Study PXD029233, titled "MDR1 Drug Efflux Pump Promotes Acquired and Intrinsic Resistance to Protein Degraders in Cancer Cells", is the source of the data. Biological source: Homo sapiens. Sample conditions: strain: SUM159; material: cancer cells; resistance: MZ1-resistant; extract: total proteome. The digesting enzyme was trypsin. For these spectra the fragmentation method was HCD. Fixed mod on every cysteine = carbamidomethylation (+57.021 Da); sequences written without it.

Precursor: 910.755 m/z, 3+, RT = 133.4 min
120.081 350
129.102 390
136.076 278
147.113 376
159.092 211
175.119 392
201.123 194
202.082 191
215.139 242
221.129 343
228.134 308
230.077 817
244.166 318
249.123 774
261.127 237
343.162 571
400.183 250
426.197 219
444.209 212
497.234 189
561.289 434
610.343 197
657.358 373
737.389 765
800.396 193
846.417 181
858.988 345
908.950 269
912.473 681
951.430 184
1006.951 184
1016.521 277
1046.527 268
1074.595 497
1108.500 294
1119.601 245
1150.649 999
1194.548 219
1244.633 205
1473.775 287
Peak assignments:
b2: 230.077
b3: 343.162
y1: 175.119
y18 2+: 1108.500
b4-H2O: 426.197
y20 2+: 1194.548
b4: 444.209
imm W: 159.092
y5: 610.343
a2: 202.082
b5-H2O: 497.234
y17-NH3 2+: 1006.951
y16 2+: 951.430
Ranking:
- NDITAWQECVNNSM(ox)AQLEHQAVR: 90%
Modified residues: oxidation on M14 | Cleavages seen: 7 of 22 | From protein: Pre-mRNA-splicing factor SPF27 (BCAS2, O75934) | Residues: 98-120